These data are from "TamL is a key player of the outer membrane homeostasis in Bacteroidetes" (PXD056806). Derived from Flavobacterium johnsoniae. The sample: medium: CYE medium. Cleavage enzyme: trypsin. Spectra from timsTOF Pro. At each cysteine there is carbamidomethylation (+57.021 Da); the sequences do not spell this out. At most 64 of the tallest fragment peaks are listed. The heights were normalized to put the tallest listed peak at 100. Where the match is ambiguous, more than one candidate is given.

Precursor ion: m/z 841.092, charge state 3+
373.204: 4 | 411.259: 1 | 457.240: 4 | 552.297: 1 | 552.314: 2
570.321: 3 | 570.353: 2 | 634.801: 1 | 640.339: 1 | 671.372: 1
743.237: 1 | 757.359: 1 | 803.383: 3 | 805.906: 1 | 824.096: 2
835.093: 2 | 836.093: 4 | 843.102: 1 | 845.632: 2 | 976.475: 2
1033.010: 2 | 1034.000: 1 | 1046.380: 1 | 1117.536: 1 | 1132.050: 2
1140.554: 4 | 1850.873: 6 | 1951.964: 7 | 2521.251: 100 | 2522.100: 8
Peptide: LQNTITGWPGGKPNAEDANRPER
ID confidence: strong
Modified residues: none; Molecular formula: C107H169N35O36; Share of listed intensity explained: 79%; Bond coverage: 6 of 22; Source protein: Glucosamine-6-phosphate deaminase (SAMN05444388_105128, A0A1M5NVX4); Position in protein: 333-355; Species: Flavobacterium johnsoniae; Precursor neutral mass: 2520.254 Da; Order taken from the database: L1-Q2, N3-T4, G7-K12, P13-A18, N19-R23
Annotation:
b4: 457.24
b5-H2O: 552.31
b5: 570.32
y11²⁺: 634.80
b6: 671.37
p-H2O³⁺: 835.09
y18²⁺: 976.48
y19²⁺: 1033.01
y21-NH3²⁺: 1132.05
y21²⁺: 1140.55
b18: 1850.87
y18: 1951.96
p: 2521.25